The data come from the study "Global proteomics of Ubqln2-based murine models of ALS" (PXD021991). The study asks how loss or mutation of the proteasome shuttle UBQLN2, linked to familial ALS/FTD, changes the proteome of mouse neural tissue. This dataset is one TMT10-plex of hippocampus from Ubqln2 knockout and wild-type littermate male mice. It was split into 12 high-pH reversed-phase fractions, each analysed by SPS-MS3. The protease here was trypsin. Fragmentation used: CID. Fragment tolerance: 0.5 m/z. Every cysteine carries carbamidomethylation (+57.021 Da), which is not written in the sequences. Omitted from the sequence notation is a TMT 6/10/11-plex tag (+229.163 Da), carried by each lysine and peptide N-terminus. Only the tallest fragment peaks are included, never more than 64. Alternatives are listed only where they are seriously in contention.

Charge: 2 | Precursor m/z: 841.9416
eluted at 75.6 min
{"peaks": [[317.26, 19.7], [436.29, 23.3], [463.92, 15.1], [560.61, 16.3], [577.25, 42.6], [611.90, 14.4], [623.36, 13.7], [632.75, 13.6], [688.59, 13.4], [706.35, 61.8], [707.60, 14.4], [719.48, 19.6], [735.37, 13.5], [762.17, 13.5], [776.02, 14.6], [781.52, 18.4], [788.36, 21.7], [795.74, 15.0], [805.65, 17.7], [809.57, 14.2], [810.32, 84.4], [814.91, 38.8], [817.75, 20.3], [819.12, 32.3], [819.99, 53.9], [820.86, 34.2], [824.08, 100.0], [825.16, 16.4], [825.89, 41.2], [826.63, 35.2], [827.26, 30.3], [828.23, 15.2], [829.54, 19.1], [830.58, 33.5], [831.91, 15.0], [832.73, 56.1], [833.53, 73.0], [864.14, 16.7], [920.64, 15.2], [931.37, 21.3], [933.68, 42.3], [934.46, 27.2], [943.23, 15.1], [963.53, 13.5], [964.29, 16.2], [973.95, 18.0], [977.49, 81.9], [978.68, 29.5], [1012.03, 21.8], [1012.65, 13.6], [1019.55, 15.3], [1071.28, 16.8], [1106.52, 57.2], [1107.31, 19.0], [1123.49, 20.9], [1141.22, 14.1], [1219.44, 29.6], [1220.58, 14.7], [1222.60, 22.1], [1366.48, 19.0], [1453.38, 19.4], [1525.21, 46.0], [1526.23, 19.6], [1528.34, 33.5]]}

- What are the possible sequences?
  SFLEGTMQVAQSR
Conf.: 99%

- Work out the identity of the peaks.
  977.49 is y9 | 706.35 is b4 | 1106.52 is y10 | 832.73 is precursor-H2O++ | 577.25 is b3 | 819.12 is y7 | 1219.44 is y11 | 978.68 is y9 isotope | 436.29 is a2 | 1222.60 is b9 | 1123.49 is b8 | 317.26 is b1 | 1366.48 is y12 | 920.64 is y8 | 1220.58 is y11 isotope | 735.37 is a5

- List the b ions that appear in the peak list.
  b1, b3, b4, b8 and b9.